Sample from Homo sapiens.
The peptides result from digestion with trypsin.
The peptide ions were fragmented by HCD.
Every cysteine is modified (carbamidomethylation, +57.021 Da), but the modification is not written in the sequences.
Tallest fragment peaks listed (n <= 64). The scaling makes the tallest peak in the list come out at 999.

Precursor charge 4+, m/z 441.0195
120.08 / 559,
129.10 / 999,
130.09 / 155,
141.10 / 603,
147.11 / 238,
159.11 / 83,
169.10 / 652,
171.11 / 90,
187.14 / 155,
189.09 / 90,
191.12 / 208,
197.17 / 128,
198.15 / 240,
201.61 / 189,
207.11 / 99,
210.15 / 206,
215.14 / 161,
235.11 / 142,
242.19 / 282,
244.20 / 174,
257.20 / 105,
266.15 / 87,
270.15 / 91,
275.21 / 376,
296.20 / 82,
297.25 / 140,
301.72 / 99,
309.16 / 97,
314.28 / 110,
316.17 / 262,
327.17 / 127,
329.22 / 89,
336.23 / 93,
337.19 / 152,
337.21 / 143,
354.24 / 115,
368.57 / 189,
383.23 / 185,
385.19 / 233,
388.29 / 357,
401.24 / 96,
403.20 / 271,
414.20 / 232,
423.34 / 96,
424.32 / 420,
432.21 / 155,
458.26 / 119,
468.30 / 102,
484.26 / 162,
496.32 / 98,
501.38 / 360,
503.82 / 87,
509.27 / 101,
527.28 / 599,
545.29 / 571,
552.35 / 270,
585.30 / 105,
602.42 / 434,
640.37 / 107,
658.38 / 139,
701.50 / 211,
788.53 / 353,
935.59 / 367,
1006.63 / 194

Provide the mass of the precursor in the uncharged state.
Subtract 1.00728 from the m/z and multiply the result by 4: 1760.049 Da.

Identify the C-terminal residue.
K = lysine.

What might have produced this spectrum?
DTKISIPAFSVTLIKK
Match confidence: 99%
Also possible: none in contention

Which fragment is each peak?
imm(F) 120.08
y1-18 129.10
y1-17 130.09
internal PA-28 141.10
y1 147.11
internal PA 169.10
internal TL-28 187.14
a2 189.09
internal FS-28 207.11
internal TL 215.14
internal FS 235.11
internal KI 242.19
y2-18 257.20
y2 275.21
y5^2+ 301.72
internal PAF 316.17
b3-18 327.17
internal KIS 329.22
y10^3+ 368.57
y3 388.29
internal SVTL 401.24
internal PAFS 403.20
b4 458.26
y8^2+ 468.30
y4 501.38
y9^2+ 503.82
b5-18 527.28
b5 545.29
y10^2+ 552.35
y5 602.42
b6-18 640.37
b6 658.38
y6 701.50
y7 788.53
y8 935.59
y9 1006.63

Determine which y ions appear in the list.
y1, y2, y3, y4, y5, y6, y7, y8, y9 and y10.